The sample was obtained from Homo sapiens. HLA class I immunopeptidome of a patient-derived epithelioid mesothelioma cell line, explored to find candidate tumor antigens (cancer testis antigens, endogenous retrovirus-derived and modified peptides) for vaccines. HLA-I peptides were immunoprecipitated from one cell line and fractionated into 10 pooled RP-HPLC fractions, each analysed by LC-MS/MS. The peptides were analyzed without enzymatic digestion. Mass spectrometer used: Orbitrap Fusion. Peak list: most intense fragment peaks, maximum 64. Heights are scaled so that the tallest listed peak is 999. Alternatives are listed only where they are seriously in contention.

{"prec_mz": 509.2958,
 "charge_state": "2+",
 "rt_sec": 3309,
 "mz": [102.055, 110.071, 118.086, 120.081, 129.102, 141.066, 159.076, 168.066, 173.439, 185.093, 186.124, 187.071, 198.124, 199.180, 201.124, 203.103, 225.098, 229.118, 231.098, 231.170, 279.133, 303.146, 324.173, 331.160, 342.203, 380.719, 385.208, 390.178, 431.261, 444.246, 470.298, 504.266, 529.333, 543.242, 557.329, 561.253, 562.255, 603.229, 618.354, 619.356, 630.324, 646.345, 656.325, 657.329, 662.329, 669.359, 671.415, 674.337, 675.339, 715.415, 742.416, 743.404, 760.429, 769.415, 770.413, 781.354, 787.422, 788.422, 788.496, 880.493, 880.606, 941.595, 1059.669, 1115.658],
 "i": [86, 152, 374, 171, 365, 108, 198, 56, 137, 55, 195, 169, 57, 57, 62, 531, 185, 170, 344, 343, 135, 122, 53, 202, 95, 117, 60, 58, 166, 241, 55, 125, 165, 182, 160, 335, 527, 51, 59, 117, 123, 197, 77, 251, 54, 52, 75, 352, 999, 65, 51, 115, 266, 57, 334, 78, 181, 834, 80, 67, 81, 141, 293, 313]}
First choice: TESKDILLV, 99%
Explained intensity: 31% | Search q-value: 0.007 | Species: Homo sapiens | Measured neutral mass: 1016.577 Da | Order taken from the database: T1-E2, S3-D5
Labelled peaks: imm E (102.055) | y1+ (118.086) | a2+ (203.103) | b2+ (231.098) | y2+ (231.170) | internal SKD (331.160) | internal DIL (342.203) | b7-H2O++ (385.208) | internal SKDI (444.246) | internal KDIL (470.298) | b5-H2O+ (543.242) | b5+ (561.253) | a6+ (646.345) | b6-H2O+ (656.325) | b6+ (674.337) | b7-H2O+ (769.415) | b7+ (787.422)